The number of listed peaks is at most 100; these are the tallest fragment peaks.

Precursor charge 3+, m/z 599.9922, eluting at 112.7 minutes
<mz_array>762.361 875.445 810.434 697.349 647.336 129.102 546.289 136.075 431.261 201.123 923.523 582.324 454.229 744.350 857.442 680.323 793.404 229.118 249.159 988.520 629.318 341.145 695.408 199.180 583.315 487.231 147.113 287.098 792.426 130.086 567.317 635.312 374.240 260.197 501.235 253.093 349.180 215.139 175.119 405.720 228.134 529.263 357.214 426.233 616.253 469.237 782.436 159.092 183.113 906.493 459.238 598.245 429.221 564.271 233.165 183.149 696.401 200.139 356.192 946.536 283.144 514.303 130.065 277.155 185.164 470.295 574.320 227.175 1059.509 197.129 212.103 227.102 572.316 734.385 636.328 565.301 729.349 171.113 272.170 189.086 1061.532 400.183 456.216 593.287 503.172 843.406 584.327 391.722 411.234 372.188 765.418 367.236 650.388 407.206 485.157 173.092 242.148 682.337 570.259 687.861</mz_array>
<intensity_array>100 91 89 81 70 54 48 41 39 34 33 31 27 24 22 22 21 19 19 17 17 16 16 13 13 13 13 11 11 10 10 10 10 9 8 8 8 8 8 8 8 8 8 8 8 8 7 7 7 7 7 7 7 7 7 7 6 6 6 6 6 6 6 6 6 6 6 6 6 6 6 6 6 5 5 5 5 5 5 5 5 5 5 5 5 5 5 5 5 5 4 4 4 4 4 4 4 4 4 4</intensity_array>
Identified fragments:
* 147.113 = y1+
* 260.197 = y2+
* 374.240 = y3+
* 431.261 = y4+
* 546.289 = y5+
* 647.336 = y6+
* 762.361 = y7+
* 875.445 = y8+
* 229.118 = b2+
* 357.214 = b3+
* 697.349 = b6+
* 349.180 = b6++
* 810.434 = b7+
* 405.720 = b7++
* 923.523 = b8+
* 129.102 = y1-H2O+
* 130.086 = y1-NH3+
* 529.263 = y5-NH3+
* 744.350 = y7-H2O+
* 857.442 = y8-H2O+
* 429.221 = y8-H2O++
* 565.301 = b5-H2O+
* 680.323 = b6-NH3+
* 792.426 = b7-H2O+
* 793.404 = b7-NH3+
* 906.493 = b8-NH3+
* 567.317 = b10-H2O++
* 201.123 = a2+
* 782.436 = a7+
* 199.180 = int LL-CO
* 200.139 = int NL-CO
* 227.102 = int PE
* 227.175 = int LL
* 228.134 = int NL
* 287.098 = int N(deam)GN
* 341.145 = int PEN
* 400.183 = int N(deam)GNL
* 454.229 = int PENL
* 469.237 = int KPEN
Proposed peptides:
- DLKPENLLLDTN(deam)GNLK (high)
PTMs: deamidation on N12
Chemical formula: C78H132N20O28
Precursor mass error: +1.5 ppm
Matched intensity: 67%
Neutral mass: 1796.955 Da

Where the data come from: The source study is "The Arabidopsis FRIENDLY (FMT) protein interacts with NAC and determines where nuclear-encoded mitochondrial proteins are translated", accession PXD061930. This one is from Arabidopsis thaliana. Experimental condition: material: seedlings; time: 8 days growth, 6 h biotin labelling; medium: liquid medium; extract: streptavidin-purified biotinylated proteins, on-bead trypsin digest. Cleavage enzyme: trypsin. Spectra from Q Exactive Plus.